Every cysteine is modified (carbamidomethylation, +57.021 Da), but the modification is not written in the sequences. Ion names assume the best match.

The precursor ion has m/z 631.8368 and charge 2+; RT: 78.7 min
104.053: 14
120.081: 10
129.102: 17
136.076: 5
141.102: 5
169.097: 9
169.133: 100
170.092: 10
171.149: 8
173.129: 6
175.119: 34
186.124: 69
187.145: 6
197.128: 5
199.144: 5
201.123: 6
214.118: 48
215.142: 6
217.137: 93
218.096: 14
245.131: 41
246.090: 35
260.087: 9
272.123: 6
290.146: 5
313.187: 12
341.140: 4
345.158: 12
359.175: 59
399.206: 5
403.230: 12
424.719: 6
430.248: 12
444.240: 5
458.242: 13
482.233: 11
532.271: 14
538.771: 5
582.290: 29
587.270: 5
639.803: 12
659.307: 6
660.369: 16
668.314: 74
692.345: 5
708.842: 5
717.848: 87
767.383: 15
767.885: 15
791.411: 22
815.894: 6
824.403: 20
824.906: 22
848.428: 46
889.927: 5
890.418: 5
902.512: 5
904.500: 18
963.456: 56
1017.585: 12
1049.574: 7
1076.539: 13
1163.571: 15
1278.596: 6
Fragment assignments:
- b3, 359.18
- b2, 246.09
- y7, 791.41
- y8, 904.50
- y1-H2O, 129.10
- imm M, 104.05
- a2, 218.10
- y9, 1017.59
- y6, 692.35
- y8-NH3²⁺, 444.24
Assignment: NMLIVESLTDK
Assignment confidence: 0.90
Lower-ranked matches: none in contention
Modified residues: none | Monoisotopic mass: 1261.6588 Da | Intensity explained: 16% | Neutral mass: 1261.659 Da | Residues the ladder does not order: N1-M2, E6-K11
Probably co-isolated: LMNVVGDSIDGMKELDR, 3+, precursor 631.31. Ions: y1 175.12, b2 245.13, y2 290.15, y3 403.23, b4 458.24, y4 532.27, y5 660.37, y7 848.43, y8 963.46, y9 1076.54, y10 1163.57, y11 1278.60

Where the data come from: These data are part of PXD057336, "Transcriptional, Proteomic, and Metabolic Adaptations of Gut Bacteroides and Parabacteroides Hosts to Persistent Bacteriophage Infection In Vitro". enzyme=trypsin. Instrument used: Orbitrap Exploris 480. Fragmentation used: HCD.